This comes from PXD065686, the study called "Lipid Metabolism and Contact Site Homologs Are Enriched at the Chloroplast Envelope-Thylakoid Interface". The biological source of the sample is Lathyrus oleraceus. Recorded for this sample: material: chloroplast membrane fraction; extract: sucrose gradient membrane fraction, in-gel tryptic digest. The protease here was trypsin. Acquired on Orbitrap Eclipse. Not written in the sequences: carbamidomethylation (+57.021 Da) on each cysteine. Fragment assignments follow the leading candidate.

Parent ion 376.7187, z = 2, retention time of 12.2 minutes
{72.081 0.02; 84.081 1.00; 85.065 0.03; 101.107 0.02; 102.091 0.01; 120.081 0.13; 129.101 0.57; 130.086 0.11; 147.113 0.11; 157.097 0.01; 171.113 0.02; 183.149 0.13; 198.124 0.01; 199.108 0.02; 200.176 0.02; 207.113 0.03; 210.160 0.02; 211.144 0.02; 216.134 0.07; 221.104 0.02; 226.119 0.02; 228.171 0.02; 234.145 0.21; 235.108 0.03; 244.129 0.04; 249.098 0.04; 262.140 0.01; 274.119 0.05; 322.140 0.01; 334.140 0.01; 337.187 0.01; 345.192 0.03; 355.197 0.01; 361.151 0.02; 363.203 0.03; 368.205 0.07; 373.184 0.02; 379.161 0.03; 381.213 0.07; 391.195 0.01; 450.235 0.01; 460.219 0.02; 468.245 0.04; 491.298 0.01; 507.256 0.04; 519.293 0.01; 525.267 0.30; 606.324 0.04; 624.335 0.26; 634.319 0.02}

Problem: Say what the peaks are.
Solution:
ion	m/z
y_1	147.113
y_2	234.145
y_3	381.213
y_4	468.245
y_5	525.267
y_6	624.335
b_2	228.171
b_5	519.293
b_6	606.324
y_1-H2O	129.101
y_1-NH3	130.086
y_2-H2O	216.134
y_3-H2O	363.203
y_4-H2O	450.235
y_5-H2O	507.256
b_2-H2O	210.160
b_2-NH3	211.144
b_4-NH3	355.197
a_1	101.107
a_2	200.176
a_5	491.298
precursor-NH3^2	368.205
int VG	157.097
int SF-CO	207.113
int VGS-H2O	226.119
int SF	235.108
int VGS	244.129
int SFS	322.140
int GSFS	379.161
int VGSF	391.195
Imm-V	72.081
Imm-K-NH3	84.081
Imm-F	120.081

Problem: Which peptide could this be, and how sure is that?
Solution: KVGSFSK [very high, 99%]

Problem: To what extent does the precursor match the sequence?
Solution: theoretical_mz=376.7187; error=0.0 ppm.

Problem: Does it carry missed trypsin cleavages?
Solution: Yes, 1: after K1.

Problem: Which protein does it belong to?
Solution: Thionin-like protein (KIW84_075611, A0A9D4VUF7, Pisum sativum), residues 62 to 68 (not unique: other genes encoding it, 1).

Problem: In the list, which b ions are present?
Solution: b2, b5 and b6.